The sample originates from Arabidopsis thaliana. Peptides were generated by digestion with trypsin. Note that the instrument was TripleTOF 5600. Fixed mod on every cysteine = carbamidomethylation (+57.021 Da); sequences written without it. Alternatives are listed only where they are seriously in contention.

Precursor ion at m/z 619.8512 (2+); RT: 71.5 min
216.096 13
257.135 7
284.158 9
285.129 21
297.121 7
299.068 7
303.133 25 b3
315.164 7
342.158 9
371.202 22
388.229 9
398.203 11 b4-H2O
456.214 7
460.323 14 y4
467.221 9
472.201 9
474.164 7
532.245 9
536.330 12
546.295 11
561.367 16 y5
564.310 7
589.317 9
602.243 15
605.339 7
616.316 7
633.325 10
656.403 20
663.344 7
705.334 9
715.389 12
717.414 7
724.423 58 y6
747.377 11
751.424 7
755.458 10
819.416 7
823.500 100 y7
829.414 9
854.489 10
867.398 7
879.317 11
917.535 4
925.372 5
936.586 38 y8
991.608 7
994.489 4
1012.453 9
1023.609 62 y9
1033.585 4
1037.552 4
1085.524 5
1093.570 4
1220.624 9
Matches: {"TNSIVYTSLIK": 0.99}
Elemental formula: C56H95N13O18 | Calculated mass: 1237.6918 Da | Bond coverage: 6 of 10 | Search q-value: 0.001 | Order taken from the database: T1-N2, S8-K11